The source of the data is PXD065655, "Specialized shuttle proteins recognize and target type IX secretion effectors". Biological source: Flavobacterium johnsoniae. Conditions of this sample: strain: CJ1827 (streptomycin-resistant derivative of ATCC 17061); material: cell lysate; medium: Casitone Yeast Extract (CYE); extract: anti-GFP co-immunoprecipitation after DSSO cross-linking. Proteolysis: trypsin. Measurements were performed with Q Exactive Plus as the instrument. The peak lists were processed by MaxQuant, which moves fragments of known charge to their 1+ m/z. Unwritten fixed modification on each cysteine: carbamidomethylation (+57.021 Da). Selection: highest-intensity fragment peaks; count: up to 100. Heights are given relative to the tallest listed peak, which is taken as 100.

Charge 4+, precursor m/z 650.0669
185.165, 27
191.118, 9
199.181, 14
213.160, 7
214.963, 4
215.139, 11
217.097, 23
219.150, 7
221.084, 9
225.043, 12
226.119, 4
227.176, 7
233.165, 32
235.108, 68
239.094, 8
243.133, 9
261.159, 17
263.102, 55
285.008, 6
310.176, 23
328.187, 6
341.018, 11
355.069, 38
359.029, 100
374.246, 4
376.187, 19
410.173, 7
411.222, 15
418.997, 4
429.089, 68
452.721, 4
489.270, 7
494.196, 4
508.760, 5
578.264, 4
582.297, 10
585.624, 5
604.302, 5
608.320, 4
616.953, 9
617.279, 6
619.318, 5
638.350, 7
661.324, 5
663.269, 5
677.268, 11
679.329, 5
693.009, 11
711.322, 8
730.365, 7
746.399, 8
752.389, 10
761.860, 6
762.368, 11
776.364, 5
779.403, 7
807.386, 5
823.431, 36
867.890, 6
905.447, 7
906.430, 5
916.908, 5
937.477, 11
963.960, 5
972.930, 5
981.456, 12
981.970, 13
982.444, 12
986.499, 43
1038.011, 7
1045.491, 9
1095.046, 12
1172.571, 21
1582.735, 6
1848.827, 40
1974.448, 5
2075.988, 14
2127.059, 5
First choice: FDFIIIHESGHEWYANNITYK, probability 99%
Formula: C123H169N29O34
Calculated monoisotopic mass: 2596.2387 Da
Mass error: -0.1 ppm
Source protein: Peptidase family M1 (SAMN05444388_110119, A0A1M5SSK7)
Protein positions: 333-353
Species: Flavobacterium johnsoniae
Fragment matches:
ion	m/z
a2	235.108
b2	263.102
y2	310.176
internal FII	374.246
internal DFI	376.187
b3	410.173
y3	411.222
internal DFII	489.270
y15+++	616.953
y5	638.350
y11-NH3++	711.322
y6	752.389
y7	823.431
y16-NH3++	972.930
y16++	981.456
y8	986.499
y17++	1038.011
y9	1172.571
y13	1582.735
y15	1848.827